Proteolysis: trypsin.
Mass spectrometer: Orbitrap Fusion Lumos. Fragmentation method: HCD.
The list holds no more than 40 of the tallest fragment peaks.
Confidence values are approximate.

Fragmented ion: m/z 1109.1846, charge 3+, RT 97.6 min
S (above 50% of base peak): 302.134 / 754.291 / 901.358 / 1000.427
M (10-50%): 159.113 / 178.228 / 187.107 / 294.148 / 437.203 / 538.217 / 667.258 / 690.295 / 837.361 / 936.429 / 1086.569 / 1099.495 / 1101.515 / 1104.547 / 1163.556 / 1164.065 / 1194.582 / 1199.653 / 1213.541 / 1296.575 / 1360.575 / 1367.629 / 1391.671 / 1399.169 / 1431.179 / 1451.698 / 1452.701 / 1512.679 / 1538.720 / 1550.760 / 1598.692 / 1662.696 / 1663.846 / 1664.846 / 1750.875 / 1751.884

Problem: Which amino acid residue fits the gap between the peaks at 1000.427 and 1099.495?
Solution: The difference is 99.068, which corresponds to valine (V), residue mass 99.068.

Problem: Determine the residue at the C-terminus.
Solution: Lysine, K.

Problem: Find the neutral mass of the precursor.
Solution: 3324.532 Da, the result of (m/z minus 1.00728) times 3.

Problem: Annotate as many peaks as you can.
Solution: a2 159.113, b2 187.107, y2 294.148, b3 302.134, y4 538.217, y5 667.258, y6-CH4SO 690.295, y6 754.291, y7-CH4SO 837.361, y7 901.358, y8-CH4SO 936.429, y8 1000.427, y9 1099.495, b9 1104.547, b21++ 1163.556, b21++ M+1 1164.065, y10 1213.541, y11-CH4SO 1296.575, y11 1360.575, y25-CH4SO++ 1399.169, y25++ 1431.179, b12 1451.698, b12 M+1 1452.701, b13 1550.760, y15-CH4SO 1598.692, y15 1662.696, b14 1663.846, b14 M+1 1664.846, b15 1750.875, b15 M+1 1751.884

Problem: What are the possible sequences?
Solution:
1) SVDYPC[+57.0215]LLRPSYVLSGSAM[+15.9949]NVVFSEDEM[+15.9949]K	high